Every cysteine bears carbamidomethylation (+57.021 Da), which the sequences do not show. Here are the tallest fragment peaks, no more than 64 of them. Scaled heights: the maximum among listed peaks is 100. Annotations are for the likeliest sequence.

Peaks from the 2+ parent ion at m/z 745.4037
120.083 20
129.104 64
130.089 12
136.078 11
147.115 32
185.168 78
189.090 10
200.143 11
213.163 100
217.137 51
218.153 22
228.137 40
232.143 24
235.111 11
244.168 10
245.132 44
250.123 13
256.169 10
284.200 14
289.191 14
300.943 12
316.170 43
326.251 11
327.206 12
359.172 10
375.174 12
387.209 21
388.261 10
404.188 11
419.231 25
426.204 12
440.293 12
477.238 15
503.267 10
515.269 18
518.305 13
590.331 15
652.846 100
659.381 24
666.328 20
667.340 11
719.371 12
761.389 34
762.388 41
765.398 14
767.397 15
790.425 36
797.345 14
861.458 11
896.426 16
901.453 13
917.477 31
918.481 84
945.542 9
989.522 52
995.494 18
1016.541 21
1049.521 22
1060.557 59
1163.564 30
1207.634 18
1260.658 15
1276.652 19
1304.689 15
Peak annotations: 147.115 y(1) +K, 477.238 y(4) +TND, 590.331 y(5) +I, 719.371 y(6) +E, 945.542 y(8) +LL, 1260.658 y(10) +WE, 129.104 y(1)-H2O, 130.089 y(1)-NH3
Candidates, best first: {"KTWELLEITNDK": "80%", "IVINMGVGDATSNAK": "5%"}
Neutral mass: 1488.793 Da

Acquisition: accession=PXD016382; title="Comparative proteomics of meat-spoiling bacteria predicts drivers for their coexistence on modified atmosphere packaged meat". Recorded for this sample: material: bacterial cells; medium: meat simulation medium; time: exponential growth phase. Digestion was done with trypsin. Instrument: Q Exactive HF-X, HCD.